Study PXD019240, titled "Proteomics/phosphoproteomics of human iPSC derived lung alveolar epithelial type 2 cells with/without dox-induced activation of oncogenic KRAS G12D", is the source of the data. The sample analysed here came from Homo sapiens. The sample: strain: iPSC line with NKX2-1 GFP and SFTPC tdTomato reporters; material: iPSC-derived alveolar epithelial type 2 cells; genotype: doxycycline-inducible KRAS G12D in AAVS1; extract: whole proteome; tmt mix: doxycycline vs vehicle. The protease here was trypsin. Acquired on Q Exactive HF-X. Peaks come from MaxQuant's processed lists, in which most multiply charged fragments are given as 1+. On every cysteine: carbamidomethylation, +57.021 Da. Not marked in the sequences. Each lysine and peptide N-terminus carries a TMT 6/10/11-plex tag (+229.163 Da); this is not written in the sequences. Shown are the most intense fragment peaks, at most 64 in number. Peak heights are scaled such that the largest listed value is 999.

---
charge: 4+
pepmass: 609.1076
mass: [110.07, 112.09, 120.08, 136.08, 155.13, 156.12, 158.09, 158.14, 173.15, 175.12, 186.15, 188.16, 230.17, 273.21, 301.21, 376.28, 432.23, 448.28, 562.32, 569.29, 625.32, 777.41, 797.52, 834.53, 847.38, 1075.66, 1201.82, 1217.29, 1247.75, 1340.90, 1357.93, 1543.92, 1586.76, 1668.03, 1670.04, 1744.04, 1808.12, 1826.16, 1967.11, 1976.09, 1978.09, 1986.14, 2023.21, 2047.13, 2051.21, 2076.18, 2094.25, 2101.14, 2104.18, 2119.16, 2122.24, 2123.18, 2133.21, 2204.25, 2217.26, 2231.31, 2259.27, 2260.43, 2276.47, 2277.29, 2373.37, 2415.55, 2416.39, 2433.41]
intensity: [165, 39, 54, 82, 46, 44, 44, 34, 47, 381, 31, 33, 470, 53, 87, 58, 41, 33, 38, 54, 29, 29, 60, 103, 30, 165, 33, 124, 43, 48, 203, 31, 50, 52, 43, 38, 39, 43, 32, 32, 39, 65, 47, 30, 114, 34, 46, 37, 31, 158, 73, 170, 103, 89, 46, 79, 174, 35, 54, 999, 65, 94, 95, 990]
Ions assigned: precursor (2433.41); whole tag (230.17); y1 (175.12); imm(H) (110.07); b14 (2051.21); y16 (2133.21); b1 (301.21); b15 (2122.24); y15 (1986.14); imm(F) (120.08); a1 (273.21); a14 (2023.21); a15 (2094.25); y1-17 (158.09); b8 (1247.75); imm(R-17) (112.09); b4 (562.32); y12 (1744.04); b2 (448.28); y10 (1543.92); b6 (777.41); y6 (625.32)
Call: AFGGQSLKFGKGGQAHR
Conf.: very high, 99%
Formula: C101[13C]12H180N29[15N]3O27
Calculated monoisotopic mass: 2432.4009 Da
Bonds covered: 11 of 16
Order not fixed by the main ion series: F9-K11, G12-Q14